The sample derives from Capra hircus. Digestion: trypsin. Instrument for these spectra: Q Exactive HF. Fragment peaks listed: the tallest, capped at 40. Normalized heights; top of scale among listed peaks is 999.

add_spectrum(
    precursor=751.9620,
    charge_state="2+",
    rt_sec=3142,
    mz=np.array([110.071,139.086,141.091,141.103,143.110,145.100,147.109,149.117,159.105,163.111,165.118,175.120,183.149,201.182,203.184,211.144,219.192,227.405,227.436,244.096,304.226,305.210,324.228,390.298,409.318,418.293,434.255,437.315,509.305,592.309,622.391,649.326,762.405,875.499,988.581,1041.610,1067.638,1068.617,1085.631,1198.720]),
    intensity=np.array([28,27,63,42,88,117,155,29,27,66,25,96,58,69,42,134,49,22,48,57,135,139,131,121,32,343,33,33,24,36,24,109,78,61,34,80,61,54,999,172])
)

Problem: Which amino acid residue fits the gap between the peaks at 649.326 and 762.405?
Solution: The step is 113.079; leucine or isoleucine (L/I) has residue mass 113.084 and matches it.

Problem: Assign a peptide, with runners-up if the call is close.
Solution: [iTRAQ8plex]-IPLLIGGATTSR
Certainty: 99%

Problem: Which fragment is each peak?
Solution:
175.120  y(1)
183.149  internal PL-28
211.144  internal PL
324.228  internal PLL
390.298  a(1)
418.293  b(1)
437.315  internal PLLI
592.309  y(6)
649.326  y(7)
762.405  y(8)
875.499  y(9)
988.581  y(10)
1067.638  y(11)-18
1068.617  y(11)-17
1085.631  y(11)

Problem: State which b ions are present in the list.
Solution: b1.